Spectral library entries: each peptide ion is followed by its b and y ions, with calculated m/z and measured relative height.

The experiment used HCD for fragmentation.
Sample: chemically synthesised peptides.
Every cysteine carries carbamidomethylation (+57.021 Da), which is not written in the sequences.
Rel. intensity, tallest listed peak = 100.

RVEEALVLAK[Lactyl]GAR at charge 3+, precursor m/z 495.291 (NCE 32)
175.119 100 y1
246.156 6 y2
252.150 14 y4^2+
287.669 3 y5^2+
303.178 26 y3
344.211 11 y6^2+
349.695 5 b6^2+
385.219 1 b3
393.745 3 y7^2+
399.229 4 b7^2+
503.294 29 y4
514.262 11 b4
574.331 57 y5
585.299 34 b5
687.415 74 y6
698.383 59 b6
786.483 9 y7
797.452 32 b7
899.567 1 y8
910.536 4 b8
981.573 4 b9

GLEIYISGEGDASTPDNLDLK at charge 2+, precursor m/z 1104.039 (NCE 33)
147.113 26 y1
171.113 49 b2
260.197 14 y2
300.155 90 b3
413.239 32 b4
576.303 27 b5
602.351 27 y5
814.430 100 y7
915.478 14 y8
1002.510 17 y9
1073.547 19 y10
1245.596 20 y12
1431.660 21 y14
1518.692 37 y15
1631.776 17 y16

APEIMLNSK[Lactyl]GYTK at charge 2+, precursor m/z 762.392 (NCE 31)
147.113 19 y1
169.097 60 b2
248.160 17 y2
298.140 100 b3
411.224 41 y3
468.245 34 y4
491.764 2 y8^2+
542.264 19 b5
557.284 5 y9^2+
613.826 2 y10^2+
655.348 7 b6
668.361 13 y5
726.874 15 y12^2+
755.393 33 y6
769.391 1 b7
856.423 1 b8
869.436 52 y7
982.520 57 y8
1056.539 1 b9
1113.561 85 y9
1226.645 39 y10
1355.688 20 y11
1377.672 1 b12
1452.740 2 y12

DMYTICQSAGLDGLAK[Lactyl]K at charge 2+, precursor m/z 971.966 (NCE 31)
147.113 33 y1
247.075 100 b2
347.229 83 y2
410.138 51 b3
418.266 54 y3
437.256 13 y8^2+
511.186 64 b4
531.350 7 y4
588.372 45 y5
624.270 7 b5
703.398 47 y6
816.483 26 y7
873.504 36 y8
944.541 38 y9
1031.573 62 y10
1159.632 27 y11

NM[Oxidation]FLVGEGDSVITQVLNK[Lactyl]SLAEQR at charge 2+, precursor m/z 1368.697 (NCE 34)
175.119 27 y1
262.086 97 b2
303.178 36 y2
409.154 100 b3
503.257 19 y4
522.238 43 b4
616.341 13 y5
703.373 21 y6
903.489 20 y7
1017.514 27 b18^2+
1017.532 27 y8
1130.616 30 y9
1229.685 18 y10
1357.743 16 y11
1458.791 27 y12
1571.875 23 y13
1757.976 17 y15

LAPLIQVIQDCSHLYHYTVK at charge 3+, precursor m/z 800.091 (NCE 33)
147.113 74 y1
185.128 31 b2
246.181 25 y2
282.181 70 b3
347.229 41 y3
395.265 21 b4
510.292 42 y4
647.351 40 y5
654.314 29 y10^2+
711.827 14 y11^2+
775.856 20 y12^2+
810.414 34 y6
832.398 81 y13^2+
881.933 64 y14^2+
923.499 27 y7
945.962 69 y15^2+
1002.504 100 y16^2+
1059.046 16 y17^2+
1147.589 36 y9
1307.620 38 y10
1422.647 33 y11
1550.706 32 y12
1663.790 26 y13

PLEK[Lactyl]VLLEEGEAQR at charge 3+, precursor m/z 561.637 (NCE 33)
175.119 61 y1
211.144 8 b2
270.655 4 b4^2+
280.643 3 y5^2+
303.178 14 y2
320.189 4 b5^2+
340.187 21 b3
374.215 45 y3
376.731 3 b6^2+
503.257 15 y4
540.303 72 b4
560.279 97 y5
639.371 100 b5
689.321 76 y6
752.455 64 b6
793.425 2 y13^2+
818.364 80 y7
865.539 12 b7
931.448 29 y8
994.582 3 b8
1044.532 3 y9

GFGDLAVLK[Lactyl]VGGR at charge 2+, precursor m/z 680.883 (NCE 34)
175.119 11 y1
205.097 24 b2
232.140 4 y2
262.119 10 b3
289.162 22 y3
351.219 1 y6^2+
377.146 18 b4
388.230 23 y4
490.230 6 b5
561.267 6 b6
588.346 38 y5
660.335 3 b7
701.430 80 y6
773.419 1 b8
800.499 79 y7
871.536 100 y8
984.620 30 y9
1099.647 9 y10
1156.668 32 y11

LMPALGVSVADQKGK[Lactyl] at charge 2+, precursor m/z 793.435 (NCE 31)
219.134 13 y1
276.155 82 y2
342.185 9 b3
404.250 59 y3
413.222 15 b4
452.740 2 y8^2+
502.275 7 y9^2+
647.336 17 y5
655.860 22 b13^2+
671.372 46 y13^2+
718.373 57 y6
904.473 100 y8
1003.542 17 y9
1054.560 1 b11
1060.563 46 y10
1173.647 27 y11
1182.619 3 b12
1244.684 4 y12
1310.714 19 b13
1341.737 16 y13

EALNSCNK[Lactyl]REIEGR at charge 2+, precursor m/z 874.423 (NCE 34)
175.119 100 y1
201.087 13 b2
232.140 27 y2
314.171 31 b3
361.183 7 y3
474.267 6 y4
480.267 2 y7^2+
515.246 2 b5
603.310 6 y5
1573.728 12 b13

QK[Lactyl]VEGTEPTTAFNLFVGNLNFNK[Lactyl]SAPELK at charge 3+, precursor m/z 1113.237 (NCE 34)
147.113 8 y1
260.197 27 y2
329.182 25 b2
389.239 2 y3
428.250 18 b3
471.232 2 b8^2+
486.292 100 y4
521.756 4 b9^2+
557.293 8 b4
557.329 22 y5
607.799 3 b11^2+
644.361 29 y6
681.333 6 b12^2+
715.362 6 b6
794.896 9 b14^2+
844.405 40 b7
844.477 10 y7
958.520 18 y8
1042.505 4 b9
1143.553 6 b10
1214.590 12 b11
1219.632 30 y10
1332.716 7 y11
1361.658 3 b12
1446.759 9 y12
1475.701 4 b13
1503.780 35 y13
1588.785 4 b14
1602.849 14 y14
1749.917 7 y15

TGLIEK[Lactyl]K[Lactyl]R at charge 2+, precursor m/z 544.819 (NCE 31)
159.076 24 b2
175.119 100 y1
272.160 49 b3
375.235 10 y2
385.245 1 b4
409.243 7 y5^2+
465.785 4 y6^2+
494.295 2 y7^2+
514.287 1 b5
575.351 31 y3
704.394 78 y4
817.478 68 y5
930.562 13 y6
987.583 8 y7